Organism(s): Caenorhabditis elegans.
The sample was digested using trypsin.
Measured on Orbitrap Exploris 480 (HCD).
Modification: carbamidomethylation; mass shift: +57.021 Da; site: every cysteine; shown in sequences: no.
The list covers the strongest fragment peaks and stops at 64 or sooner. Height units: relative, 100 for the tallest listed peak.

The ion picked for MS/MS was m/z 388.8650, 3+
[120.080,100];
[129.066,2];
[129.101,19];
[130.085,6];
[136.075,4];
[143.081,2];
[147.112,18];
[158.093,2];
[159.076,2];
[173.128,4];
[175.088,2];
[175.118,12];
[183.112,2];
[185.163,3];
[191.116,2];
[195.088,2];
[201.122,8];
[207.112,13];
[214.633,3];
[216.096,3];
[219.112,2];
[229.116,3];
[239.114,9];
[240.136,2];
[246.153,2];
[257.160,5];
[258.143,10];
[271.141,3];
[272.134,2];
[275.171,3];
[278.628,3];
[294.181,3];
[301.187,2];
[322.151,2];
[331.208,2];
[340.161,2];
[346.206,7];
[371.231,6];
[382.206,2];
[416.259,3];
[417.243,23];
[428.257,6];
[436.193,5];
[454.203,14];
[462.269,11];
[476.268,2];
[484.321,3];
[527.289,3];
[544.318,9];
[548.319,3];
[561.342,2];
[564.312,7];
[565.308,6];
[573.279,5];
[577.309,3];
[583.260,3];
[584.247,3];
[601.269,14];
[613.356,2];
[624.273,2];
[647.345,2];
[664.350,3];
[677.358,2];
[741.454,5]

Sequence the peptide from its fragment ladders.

The precursor, m/z 388.8650 with charge state 3+, has neutral mass 1163.573 Da.

y ions: C-terminus first, starting mass water plus a proton (19.018):
y1 147.112: +128.094 = K
y2 275.171: +128.059 = Q
y3 346.206: +71.035 = A
y4 417.243: +71.037 = A
y5 564.312: +147.069 = F
From the final y ion to the full peptide (MH+): 600.27 = a gap of unknown composition

Series: b; read from: N-terminus; start: a proton (1.007):
b2 239.114: +238.107 = possibly H + T
b3 340.161: +101.047 = T
b4 454.203: +114.042 = N
b5 601.269: +147.066 = F

The steps fix {238.107}TNFFAAQK, where a mass stands for residues that they leave open.

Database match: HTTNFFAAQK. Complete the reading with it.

HT accounts for the 238.107 gap (calc. 238.107).
The peptide's calculated mass is 1163.572 Da.

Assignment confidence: 0.99
Ion assignments:
| m/z | ion |
|---|---|
| 120.080 | imm. F |
| 129.101 | y1-H2O |
| 130.085 | y1-NH3 |
| 143.081 | internal-AA |
| 147.112 | y1 |
| 191.116 | internal-FA-CO |
| 216.096 | internal-TN |
| 219.112 | internal-FA |
| 239.114 | b2 |
| 257.160 | y2-H2O |
| 258.143 | y2-NH3 |
| 271.141 | internal-AAQ |
| 275.171 | y2 |
| 322.151 | b3-H2O |
| 340.161 | b3 |
| 346.206 | y3 |
| 417.243 | y4 |
| 436.193 | b4-H2O |
| 454.203 | b4 |
| 564.312 | y5 |
| 573.279 | a5 |
| 583.260 | b5-H2O |
| 584.247 | b5-NH3 |
| 601.269 | b5 |